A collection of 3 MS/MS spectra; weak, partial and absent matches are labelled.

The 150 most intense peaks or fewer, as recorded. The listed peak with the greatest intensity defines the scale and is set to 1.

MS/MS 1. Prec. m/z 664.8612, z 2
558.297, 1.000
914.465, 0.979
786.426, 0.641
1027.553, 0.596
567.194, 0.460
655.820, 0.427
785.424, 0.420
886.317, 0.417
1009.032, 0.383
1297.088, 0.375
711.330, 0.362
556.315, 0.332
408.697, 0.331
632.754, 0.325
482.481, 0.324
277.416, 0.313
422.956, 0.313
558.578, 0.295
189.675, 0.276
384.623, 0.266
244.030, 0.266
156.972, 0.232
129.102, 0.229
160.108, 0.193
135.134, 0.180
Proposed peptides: {"STILENLPNTAR": "high, 90%"}
Monoisotopic mass: 1327.7096 Da; Mass error: -1.3 ppm
Fragment ions: 558.297: y5; 785.424: y7; 914.465: y8; 1027.553: y9

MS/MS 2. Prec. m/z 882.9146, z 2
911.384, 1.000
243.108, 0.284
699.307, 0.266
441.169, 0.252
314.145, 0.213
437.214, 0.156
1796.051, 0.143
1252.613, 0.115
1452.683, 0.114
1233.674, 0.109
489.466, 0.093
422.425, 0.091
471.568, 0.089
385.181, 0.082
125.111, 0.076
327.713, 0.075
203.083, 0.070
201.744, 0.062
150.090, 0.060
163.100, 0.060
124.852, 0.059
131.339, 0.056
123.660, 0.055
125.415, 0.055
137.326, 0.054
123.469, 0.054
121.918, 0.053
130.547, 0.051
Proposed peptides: {"NQAAENLLPDFDFDR": "high, 90%"}
Monoisotopic mass: 1763.8115 Da; Mass error: +1.8 ppm
Fragment ions: 437.214: y3; 699.307: y5; 911.384: y7; 243.108: b2; 314.145: b3; 385.181: b4

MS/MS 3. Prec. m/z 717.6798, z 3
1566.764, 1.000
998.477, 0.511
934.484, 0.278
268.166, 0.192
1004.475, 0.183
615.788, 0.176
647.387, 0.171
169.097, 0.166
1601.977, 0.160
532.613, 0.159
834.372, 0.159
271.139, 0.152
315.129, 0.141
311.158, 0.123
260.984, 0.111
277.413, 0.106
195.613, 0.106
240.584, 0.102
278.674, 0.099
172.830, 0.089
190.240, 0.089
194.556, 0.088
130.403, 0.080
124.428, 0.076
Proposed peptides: {"GEQAAQPAVVSDPLGM[Oxidation]HNASR": "low, 60%"}
Fragment ions: 998.477: y9; 1566.764: y15; 315.129: b3; 934.484: y9-CH4SO; 268.166: internal PAV; 271.139: internal QAA

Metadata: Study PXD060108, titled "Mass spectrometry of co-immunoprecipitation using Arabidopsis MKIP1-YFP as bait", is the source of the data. Sample: Arabidopsis thaliana. Digested with trypsin. Recorded on Q Exactive. Multiply charged fragments may be listed at their singly charged m/z, since the data were charge-deconvoluted.